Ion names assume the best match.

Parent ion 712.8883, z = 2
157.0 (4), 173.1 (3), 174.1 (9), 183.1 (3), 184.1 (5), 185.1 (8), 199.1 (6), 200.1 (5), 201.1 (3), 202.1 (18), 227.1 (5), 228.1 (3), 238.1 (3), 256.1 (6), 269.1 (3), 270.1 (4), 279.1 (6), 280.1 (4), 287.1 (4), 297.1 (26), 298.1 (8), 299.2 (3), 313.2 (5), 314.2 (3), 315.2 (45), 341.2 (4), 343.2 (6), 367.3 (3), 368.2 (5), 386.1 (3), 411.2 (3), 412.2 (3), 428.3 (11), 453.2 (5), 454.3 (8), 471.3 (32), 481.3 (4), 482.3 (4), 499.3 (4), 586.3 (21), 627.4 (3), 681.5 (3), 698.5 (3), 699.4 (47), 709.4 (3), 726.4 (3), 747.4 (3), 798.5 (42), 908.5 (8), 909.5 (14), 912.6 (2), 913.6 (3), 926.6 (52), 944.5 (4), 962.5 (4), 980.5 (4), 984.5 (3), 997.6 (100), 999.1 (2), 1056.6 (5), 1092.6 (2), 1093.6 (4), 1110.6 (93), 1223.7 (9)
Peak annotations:
  174.1 a2
  184.1 b2-H2O
  202.1 b2
  238.1 y2-H2O
  256.1 y2
  287.1 a3
  297.1 b3-H2O
  315.2 b3
  343.2 y3
  411.2 b4-NH3
  428.3 b4
  453.2 y4-H2O
  454.3 y4-NH3
  471.3 y4
  481.3 b5-H2O
  499.3 b5
  586.3 y5
  627.4 b6
  681.5 y6-H2O
  699.4 y6
  709.4 b7-NH3
  726.4 b7
  798.5 y7
  908.5 y8-H2O
  909.5 y8-NH3
  926.6 y8
  980.5 y9-NH3
  997.6 y9
  1092.6 y10-H2O
  1093.6 y10-NH3
  1110.6 y10
  1223.7 y11
Shortlist: {"NSILAQVLDQSAR(+10.01)": "99%"}
Explained intensity: 83%
Bond coverage: 10 of 12
Source protein: Programmed cell death protein 5 (PDCD5, O14737)
Position in protein: 41-53
Organism: Homo sapiens
Residues the ladder does not order: N1-S2, A12-R13

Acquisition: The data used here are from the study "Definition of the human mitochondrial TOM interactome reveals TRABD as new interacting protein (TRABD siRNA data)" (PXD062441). Organism: Homo sapiens. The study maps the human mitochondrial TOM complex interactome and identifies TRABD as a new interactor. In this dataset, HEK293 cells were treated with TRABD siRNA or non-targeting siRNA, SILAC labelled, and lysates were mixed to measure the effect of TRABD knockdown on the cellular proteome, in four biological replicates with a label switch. Proteins were cut into peptides with trypsin. Acquisition: HCD on Orbitrap Ascend. Expect fragment mass errors of up to 0.5 m/z.